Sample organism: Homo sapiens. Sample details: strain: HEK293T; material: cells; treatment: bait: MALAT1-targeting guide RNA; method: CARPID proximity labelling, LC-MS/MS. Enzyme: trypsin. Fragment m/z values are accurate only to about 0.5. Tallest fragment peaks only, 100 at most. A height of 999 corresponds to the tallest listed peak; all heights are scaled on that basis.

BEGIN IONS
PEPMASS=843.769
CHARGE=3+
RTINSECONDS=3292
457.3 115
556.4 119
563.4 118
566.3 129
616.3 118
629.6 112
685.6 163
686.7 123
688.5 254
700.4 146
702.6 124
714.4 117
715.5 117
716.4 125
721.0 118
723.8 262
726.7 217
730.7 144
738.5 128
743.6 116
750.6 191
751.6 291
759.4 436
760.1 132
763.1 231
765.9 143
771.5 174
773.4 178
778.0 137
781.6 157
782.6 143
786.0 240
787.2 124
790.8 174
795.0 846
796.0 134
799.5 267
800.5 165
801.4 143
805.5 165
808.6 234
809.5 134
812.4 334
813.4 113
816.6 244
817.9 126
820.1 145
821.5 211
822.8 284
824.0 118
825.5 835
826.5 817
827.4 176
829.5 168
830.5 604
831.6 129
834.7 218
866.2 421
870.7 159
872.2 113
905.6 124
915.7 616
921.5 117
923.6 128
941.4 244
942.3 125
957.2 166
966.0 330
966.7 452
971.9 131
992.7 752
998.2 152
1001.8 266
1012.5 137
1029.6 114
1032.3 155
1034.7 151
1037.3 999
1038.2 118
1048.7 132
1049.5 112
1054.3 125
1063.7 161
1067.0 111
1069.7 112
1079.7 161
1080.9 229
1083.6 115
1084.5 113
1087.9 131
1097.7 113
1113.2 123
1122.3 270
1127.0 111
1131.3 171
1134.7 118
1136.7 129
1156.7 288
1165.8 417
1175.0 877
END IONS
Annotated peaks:
m/z 457.3: y(4)
m/z 688.5: b(16)^2+
m/z 700.4: y(7)
m/z 759.4: b(18)^2+
m/z 795.0: b(19)^2+
m/z 799.5: y(8)
m/z 800.5: y(8) isotope
m/z 830.5: b(20)^2+
m/z 866.2: b(21)^2+
m/z 915.7: b(22)^2+
m/z 941.4: y(10)
m/z 942.3: y(10) isotope
m/z 966.0: b(23)^2+
m/z 1001.8: b(24)^2+
m/z 1012.5: y(11)
m/z 1037.3: b(25)^2+
m/z 1083.6: y(12)
m/z 1131.3: b(27)^2+
m/z 1165.8: b(28)-18^2+
m/z 1175.0: b(28)^2+
Assignment: HLLPTSGAAATAAAAAAAAAAVTAASTSY, 90%
Monoisotopic mass: 2528.2871 Da; Matched intensity: 34%; Backbone bonds with an ion: 12 of 28; Protein: RNA-binding protein 4 (RBM4, Q9BWF3); Species: Homo sapiens; Observed mass: 2528.285 Da; Cleavage: one end was not made by the enzyme; Order not shown by the fragments: H1-A16, S26-T27